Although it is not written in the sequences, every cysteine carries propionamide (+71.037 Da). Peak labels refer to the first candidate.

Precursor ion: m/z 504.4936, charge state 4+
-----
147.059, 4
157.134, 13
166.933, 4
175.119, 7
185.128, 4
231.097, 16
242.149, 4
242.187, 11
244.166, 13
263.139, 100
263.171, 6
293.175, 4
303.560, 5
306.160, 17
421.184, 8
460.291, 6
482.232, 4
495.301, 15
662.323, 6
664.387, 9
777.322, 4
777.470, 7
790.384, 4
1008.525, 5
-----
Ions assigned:
- 157.134: a2
- 175.119: y1
- 185.128: b2
- 306.160: y2
- 421.184: y3
- 482.232: int(KSHE)
- 662.323: y5
- 790.384: y6
Putative peptide: ALEEETKSHEAQIQDMR (90%)
Mods: none
Calculated mass: 2013.9426 Da
Explained intensity: 23%
From protein: Myosin-10 (MYH10, Q27991)
Neutral mass: 2013.945 Da
Residues the ladder does not order: A1-L2, E3-A11, I13-Q14

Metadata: Sampled organism(s): Bos taurus. The sample: strain: German Holstein; material: kidney cortex and medulla; medium: total mixed ration, 15% crude protein. Proteolysis: trypsin. The data come from Q Exactive HF.